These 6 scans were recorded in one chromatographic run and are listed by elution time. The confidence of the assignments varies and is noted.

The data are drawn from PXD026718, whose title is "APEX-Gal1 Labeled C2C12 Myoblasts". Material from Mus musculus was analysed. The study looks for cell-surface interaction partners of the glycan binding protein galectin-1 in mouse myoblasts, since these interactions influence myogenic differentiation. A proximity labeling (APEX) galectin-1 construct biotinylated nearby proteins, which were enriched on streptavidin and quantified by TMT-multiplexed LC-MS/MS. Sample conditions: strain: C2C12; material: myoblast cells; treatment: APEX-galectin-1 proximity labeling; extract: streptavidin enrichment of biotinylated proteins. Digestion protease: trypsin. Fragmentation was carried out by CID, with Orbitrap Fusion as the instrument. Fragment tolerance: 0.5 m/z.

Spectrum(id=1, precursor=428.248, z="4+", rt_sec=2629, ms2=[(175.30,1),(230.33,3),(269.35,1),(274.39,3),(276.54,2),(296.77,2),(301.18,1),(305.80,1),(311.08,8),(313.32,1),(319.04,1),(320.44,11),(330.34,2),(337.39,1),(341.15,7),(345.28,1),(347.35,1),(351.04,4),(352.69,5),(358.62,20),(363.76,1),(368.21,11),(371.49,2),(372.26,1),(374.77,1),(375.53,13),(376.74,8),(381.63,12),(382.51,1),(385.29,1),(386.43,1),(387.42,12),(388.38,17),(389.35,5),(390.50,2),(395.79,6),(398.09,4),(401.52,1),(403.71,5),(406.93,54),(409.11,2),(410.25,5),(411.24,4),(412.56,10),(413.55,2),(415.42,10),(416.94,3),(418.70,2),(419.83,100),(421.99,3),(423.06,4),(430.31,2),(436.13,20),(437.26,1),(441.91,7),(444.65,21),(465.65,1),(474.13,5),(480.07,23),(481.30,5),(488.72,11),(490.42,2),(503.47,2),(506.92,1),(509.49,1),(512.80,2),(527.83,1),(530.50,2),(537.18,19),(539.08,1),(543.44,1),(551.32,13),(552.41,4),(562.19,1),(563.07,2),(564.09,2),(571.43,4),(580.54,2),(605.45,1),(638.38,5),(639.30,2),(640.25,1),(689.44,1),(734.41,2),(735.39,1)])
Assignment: (+229.16)-KK(+229.16)GDANSYNVR
Certainty: about even, 45%
Competing matches: K(+229.16)K(+229.16)GDANSYNVR - about even, 45%
These differ only in where the modification sits.
Neutral mass: 1708.963 Da
Marked peaks for the first candidate:
274.39 → y2
388.38 → y3
551.32 → y4
638.38 → y5
412.56 → y7²⁺
444.65 → b4²⁺
480.07 → b5²⁺
537.18 → b6²⁺
580.54 → b7²⁺
389.35 → y3+i
552.41 → y4+i
639.30 → y5+i

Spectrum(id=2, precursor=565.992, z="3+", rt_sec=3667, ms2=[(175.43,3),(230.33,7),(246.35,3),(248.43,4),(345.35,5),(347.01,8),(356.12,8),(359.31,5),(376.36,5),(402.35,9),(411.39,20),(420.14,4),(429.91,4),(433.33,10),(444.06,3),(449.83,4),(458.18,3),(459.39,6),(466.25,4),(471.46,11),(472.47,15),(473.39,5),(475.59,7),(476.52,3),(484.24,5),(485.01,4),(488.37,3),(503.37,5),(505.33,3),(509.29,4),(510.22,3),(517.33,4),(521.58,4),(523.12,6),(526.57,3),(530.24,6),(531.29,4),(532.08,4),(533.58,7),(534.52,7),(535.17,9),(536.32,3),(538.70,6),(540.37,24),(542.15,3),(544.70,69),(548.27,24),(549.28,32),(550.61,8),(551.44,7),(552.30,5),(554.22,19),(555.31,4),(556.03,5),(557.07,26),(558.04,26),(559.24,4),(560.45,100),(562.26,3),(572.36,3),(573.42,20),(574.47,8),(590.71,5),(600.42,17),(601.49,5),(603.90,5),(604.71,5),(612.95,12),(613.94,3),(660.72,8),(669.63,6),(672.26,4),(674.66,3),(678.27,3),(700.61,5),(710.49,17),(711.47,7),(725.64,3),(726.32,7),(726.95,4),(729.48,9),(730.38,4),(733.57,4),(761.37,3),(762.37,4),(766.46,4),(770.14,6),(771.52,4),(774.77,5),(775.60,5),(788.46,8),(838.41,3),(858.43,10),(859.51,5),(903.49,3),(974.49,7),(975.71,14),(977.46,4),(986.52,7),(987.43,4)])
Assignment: K(+229.16)LEEEQHTLLAR
Certainty: highly likely, 95%
Modified residues: a TMT 6/10/11-plex tag on K1
Bond coverage: 8 of 11
Neutral mass: 1694.954 Da
Residues whose order the peaks leave open: K1-L2, L10-R12
Marked peaks:
359.31 → y3
472.47 → y4
573.42 → y5
710.49 → y6
549.28 → y9²⁺
471.46 → b2
600.42 → b3
729.48 → b4
858.43 → b5
986.52 → b6
612.95 → b8²⁺
560.45 → prec-H2O³⁺
473.39 → y4+i
574.47 → y5+i
601.49 → b3+i
730.38 → b4+i
859.51 → b5+i
987.43 → b6+i

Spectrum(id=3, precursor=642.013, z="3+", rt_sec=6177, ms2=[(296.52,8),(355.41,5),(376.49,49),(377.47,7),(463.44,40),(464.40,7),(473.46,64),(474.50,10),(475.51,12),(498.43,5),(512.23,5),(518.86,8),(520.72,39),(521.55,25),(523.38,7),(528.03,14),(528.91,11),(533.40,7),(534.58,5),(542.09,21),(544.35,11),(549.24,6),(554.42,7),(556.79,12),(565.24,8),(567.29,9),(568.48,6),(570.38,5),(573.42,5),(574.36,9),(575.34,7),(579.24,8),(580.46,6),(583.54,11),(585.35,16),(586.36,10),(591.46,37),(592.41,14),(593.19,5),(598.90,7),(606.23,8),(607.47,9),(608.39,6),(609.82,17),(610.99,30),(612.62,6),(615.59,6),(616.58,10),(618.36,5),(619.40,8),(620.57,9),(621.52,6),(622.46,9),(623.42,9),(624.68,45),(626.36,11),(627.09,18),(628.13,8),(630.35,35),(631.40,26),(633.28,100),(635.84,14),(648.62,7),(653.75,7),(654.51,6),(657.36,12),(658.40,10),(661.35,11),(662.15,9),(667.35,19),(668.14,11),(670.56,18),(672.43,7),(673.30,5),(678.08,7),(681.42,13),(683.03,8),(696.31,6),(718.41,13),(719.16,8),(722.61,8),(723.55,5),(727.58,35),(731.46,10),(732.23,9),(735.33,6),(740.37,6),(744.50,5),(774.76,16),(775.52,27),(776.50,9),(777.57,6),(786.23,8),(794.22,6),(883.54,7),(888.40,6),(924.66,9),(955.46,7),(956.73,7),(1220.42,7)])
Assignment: LLQTESSEFQGLQSK(+229.16)
Certainty: almost certain, 99%
Modified residues: a TMT 6/10/11-plex tag on K15
Bond coverage: 9 of 14
Neutral mass: 1923.017 Da
Residues whose order the peaks leave open: L1-Q3, T4-E5, F9-G11
Marked peaks:
376.49 → y1
463.44 → y2
591.46 → y3
296.52 → y3²⁺
583.54 → y8²⁺
627.09 → y9²⁺
670.56 → y10²⁺
355.41 → b3
585.35 → b5
672.43 → b6
888.40 → b8
610.99 → b11²⁺
667.35 → b12²⁺
731.46 → b13²⁺
744.50 → y5-NH3
722.61 → b13-H2O²⁺
377.47 → y1+i
464.40 → y2+i
592.41 → y3+i

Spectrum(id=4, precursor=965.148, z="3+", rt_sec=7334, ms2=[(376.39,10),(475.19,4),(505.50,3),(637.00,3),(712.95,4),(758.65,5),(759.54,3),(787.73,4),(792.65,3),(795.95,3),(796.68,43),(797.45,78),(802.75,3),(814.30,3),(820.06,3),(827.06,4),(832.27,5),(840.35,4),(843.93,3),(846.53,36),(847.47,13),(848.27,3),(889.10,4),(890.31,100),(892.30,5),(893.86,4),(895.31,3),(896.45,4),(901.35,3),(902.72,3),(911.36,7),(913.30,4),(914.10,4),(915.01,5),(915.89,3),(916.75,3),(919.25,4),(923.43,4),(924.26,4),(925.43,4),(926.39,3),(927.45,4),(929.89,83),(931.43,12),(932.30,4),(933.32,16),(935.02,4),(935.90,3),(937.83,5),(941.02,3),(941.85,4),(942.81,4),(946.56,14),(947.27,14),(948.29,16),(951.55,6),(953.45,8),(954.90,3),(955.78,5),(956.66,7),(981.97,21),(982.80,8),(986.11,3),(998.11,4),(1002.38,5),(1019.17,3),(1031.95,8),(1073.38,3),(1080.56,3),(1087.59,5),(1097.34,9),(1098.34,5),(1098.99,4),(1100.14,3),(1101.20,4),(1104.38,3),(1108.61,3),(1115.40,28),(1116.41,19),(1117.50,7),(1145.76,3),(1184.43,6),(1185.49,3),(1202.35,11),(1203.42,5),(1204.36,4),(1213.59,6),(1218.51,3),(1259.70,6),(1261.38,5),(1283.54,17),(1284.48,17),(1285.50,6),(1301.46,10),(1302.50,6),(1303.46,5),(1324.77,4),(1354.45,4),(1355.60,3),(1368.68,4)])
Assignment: VSTTENSLVALSVPAEDDTC(+57.02)NSQVK(+229.16)
Certainty: almost certain, 99%
Modified residues: carbamidomethylation on C20 and a TMT 6/10/11-plex tag on K25
Bond coverage: 8 of 24
Neutral mass: 2892.422 Da
Residues whose order the peaks leave open: V1-L8, P14-Q23
Marked peaks:
376.39 → y1
475.19 → y2
796.68 → y12²⁺
846.53 → y13²⁺
890.31 → y14²⁺
946.56 → y15²⁺
981.97 → y16²⁺
832.27 → b8
931.43 → b9
1002.38 → b10
1115.40 → b11
1202.35 → b12
1301.46 → b13
947.27 → y6-NH3
1097.34 → b11-H2O
1283.54 → b13-H2O
1284.48 → b13-NH3
932.30 → b9+i
1116.41 → b11+i
1203.42 → b12+i
1285.50 → b13-NH3+i
1302.50 → b13+i

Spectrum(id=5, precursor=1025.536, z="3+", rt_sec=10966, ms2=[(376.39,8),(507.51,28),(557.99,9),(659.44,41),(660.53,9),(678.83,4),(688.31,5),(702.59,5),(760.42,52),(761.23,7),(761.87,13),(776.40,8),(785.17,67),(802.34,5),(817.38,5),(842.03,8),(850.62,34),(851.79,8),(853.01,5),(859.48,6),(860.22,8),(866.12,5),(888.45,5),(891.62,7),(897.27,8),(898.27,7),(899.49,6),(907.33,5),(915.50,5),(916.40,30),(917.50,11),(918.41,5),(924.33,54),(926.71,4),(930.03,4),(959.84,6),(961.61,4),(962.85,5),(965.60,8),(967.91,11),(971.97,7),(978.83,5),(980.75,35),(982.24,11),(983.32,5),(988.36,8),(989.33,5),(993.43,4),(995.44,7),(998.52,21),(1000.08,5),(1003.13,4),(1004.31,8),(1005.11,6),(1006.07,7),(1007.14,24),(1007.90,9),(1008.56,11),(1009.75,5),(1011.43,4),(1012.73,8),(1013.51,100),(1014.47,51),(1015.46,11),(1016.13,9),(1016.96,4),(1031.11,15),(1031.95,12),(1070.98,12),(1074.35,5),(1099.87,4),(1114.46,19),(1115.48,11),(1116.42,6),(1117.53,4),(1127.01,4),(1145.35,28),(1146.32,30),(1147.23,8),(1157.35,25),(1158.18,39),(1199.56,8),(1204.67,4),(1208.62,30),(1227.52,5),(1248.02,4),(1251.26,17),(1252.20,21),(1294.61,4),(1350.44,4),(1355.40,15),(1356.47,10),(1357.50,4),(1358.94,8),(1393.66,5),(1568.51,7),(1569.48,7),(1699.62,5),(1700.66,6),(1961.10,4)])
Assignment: (+229.16)-M(+15.99)FYDNTGAPIN(+0.98)VMFLTPGVTPWK(+229.16)
Certainty: about even, 50%
Competing matches: (+229.16)-M(+15.99)FYDNTGAPINVMFLTPGVTPWK(+229.16) with an M+1 precursor - less likely, 20%; (+229.16)-M(+15.99)FYDN(+0.98)TGAPINVMFLTPGVTPWK(+229.16) - less likely, 20%
The extra dalton could be deamidation or an isotope peak.
Neutral mass: 3073.586 Da
Marked peaks for the first candidate:
659.44 → y3
760.42 → y4
859.48 → y5
1013.51 → y7
507.51 → y7²⁺
1114.46 → y8
557.99 → y8²⁺
1227.52 → y9
860.22 → y13²⁺
965.60 → y15²⁺
802.34 → b4
1074.35 → b7
1145.35 → b8
1355.40 → b10
785.17 → b12²⁺
850.62 → b13²⁺
924.33 → b14²⁺
980.75 → b15²⁺
1158.18 → b19²⁺
1208.62 → b20²⁺
995.44 → y7-H2O
1248.02 → b21-H2O²⁺
916.40 → y6 or b5
1070.98 → b17-H2O²⁺ or y18-H2O²⁺
660.53 → y3+i
761.23 → y4+i
1014.47 → y7+i
1115.48 → y8+i
1356.47 → b10+i

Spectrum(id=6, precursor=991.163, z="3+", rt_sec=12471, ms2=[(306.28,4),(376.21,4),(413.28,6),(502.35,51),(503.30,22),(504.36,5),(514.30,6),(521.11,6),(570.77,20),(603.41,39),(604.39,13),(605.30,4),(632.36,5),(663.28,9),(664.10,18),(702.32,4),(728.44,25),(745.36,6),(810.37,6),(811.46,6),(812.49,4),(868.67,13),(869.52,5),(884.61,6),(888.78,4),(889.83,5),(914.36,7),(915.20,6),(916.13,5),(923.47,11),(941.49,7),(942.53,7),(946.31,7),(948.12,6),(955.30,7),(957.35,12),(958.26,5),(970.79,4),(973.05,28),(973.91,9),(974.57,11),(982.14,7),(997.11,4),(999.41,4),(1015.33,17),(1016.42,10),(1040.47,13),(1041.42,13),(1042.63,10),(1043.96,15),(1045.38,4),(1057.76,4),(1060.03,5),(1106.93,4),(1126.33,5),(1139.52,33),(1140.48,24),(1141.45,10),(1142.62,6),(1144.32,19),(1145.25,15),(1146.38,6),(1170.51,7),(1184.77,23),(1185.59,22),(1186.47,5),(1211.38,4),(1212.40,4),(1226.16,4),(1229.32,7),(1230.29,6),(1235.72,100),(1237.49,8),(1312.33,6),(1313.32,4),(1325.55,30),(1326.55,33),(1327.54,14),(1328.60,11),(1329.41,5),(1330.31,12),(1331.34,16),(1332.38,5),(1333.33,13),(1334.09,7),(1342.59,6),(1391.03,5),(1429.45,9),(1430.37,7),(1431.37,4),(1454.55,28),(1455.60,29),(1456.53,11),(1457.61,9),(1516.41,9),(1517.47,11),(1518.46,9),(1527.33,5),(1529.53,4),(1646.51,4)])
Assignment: (+229.16)-LPLAGEMVVWEPALEDC(+57.02)EVTPVTDA with an M+1 precursor
Certainty: almost certain, 99%
Modified residues: a TMT 6/10/11-plex tag on the N-terminus and carbamidomethylation on C17
Bond coverage: 11 of 24
Neutral mass: 2970.467 Da (M+1 peak)
Residues whose order the peaks leave open: L1-E6, P12-L14, E15-E18, P21-V22, T23-A25
Marked peaks:
502.35 → y5
603.41 → y6
702.32 → y7
1516.41 → y14
810.37 → b6
941.49 → b7
1040.47 → b8
1139.52 → b9
1325.55 → b10
1454.55 → b11
868.67 → b14²⁺
1184.77 → b19²⁺
1333.33 → b22²⁺
923.47 → b7-H2O
663.28 → b5-H2O or b10²⁺
503.30 → y5+i
604.39 → y6+i
1140.48 → b9+i
1455.60 → b11+i